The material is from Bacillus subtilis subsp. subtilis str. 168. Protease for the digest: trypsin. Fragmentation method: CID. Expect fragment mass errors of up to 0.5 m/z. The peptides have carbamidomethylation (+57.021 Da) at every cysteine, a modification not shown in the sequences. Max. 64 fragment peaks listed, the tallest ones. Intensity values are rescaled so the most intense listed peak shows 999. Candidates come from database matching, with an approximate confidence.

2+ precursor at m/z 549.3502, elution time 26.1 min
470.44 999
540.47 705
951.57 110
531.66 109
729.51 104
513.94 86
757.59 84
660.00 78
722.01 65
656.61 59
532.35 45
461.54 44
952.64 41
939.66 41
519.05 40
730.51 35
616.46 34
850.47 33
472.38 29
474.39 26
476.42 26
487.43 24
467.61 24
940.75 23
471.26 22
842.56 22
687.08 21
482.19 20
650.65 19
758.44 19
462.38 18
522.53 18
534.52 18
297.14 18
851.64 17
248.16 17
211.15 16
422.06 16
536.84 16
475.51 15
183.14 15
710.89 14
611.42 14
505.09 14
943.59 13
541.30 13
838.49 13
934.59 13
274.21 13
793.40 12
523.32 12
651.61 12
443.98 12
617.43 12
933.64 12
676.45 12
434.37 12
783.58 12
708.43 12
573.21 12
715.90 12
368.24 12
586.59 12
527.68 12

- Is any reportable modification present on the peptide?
  Negative.

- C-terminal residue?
  It is lysine (K).

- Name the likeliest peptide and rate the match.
  ASPIIEKVLK
Match probability: 99%

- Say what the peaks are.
  y8^2 at 470.44; b9^2 at 476.42; y4 at 487.43; y9^2 at 513.94; precursor-18^2 at 540.47; y5 at 616.46; y5 M+1 at 617.43; y6 at 729.51; y6 M+1 at 730.51; y7 at 842.56; y8 at 939.66; y8 M+1 at 940.75; b9 at 951.57; b9 M+1 at 952.64

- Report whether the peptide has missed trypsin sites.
  1 skipped, after K7.